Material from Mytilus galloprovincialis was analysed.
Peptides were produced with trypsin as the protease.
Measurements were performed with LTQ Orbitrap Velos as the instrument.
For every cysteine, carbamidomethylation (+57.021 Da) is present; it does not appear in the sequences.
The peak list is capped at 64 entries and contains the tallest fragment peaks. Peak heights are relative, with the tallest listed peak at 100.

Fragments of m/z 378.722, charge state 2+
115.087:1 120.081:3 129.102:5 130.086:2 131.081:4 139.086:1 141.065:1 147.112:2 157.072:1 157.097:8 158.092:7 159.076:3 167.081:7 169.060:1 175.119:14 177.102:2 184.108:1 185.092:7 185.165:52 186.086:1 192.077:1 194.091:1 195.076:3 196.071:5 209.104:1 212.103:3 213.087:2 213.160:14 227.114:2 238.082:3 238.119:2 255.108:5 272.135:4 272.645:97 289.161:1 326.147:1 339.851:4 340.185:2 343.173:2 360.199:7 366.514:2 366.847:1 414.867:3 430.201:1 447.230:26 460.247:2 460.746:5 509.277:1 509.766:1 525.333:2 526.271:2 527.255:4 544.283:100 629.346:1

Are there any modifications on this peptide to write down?
Nope.

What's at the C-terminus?
R = arginine.

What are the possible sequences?
VIPSANR [95%]

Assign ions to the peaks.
{"y1": 175.119, "y2": 289.161, "y3": 360.199, "y4": 447.230, "y5": 544.283, "y5^2": 272.645, "b2": 213.160, "y1-NH3": 158.092, "y2-NH3": 272.135, "y3-NH3": 343.173, "y4-NH3": 430.201, "y5-H2O": 526.271, "y5-NH3": 527.255, "a2": 185.165, "internal SA-CO": 131.081, "internal SA-H2O": 141.065, "internal PS-CO": 157.097, "internal SA": 159.076, "internal PS-H2O": 167.081, "internal PS": 185.092, "internal AN": 186.086}

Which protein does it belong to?
Large ribosomal subunit protein uL2 (MGAL_10B002447, A0A8B6C5C7), residues 157 to 163.

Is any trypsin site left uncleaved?
Zero.

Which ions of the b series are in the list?
b2.